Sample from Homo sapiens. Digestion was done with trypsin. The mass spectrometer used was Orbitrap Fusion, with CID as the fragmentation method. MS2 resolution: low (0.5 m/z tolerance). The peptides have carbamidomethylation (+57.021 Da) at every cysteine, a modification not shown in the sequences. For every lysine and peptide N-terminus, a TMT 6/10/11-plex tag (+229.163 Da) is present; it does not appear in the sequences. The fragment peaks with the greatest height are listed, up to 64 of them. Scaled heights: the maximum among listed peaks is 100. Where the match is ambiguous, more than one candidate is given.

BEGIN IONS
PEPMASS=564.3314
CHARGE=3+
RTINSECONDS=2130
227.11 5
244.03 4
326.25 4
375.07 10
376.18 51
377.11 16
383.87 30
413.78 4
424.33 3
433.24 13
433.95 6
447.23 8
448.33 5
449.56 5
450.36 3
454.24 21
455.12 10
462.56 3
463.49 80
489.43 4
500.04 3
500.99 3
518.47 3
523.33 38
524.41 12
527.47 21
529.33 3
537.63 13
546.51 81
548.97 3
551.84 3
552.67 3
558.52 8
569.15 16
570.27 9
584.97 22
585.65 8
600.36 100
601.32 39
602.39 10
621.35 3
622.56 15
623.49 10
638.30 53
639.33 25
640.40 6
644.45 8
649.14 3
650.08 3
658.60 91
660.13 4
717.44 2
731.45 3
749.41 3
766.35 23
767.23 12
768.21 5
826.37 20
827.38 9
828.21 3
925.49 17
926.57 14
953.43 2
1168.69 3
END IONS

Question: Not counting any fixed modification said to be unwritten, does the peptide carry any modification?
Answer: None to report.

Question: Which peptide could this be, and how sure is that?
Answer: SIGIPEVQDFK
Chance of being right: 99%

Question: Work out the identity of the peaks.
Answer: y1 = 376.18 | y1 iso1 = 377.11 | y4++ = 383.87 | b6++ = 413.78 | y5-H2O++ = 424.33 | y5++ = 433.24 | b7-H2O++ = 454.24 | b7++ = 463.49 | y2 = 523.33 | y2 iso1 = 524.41 | b8++ = 527.47 | y7++ = 546.51 | b9++ = 584.97 | b4 = 600.36 | b4 iso1 = 601.32 | y3-NH3 = 621.35 | y3 = 638.30 | y3 iso1 = 639.33 | b10++ = 658.60 | y4-NH3 = 749.41 | y4 = 766.35 | y4 iso1 = 767.23 | b6 = 826.37 | b6 iso1 = 827.38 | b7 = 925.49 | b9 = 1168.69

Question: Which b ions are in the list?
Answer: b4, b6, b7, b8, b9 and b10.

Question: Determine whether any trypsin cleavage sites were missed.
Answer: None.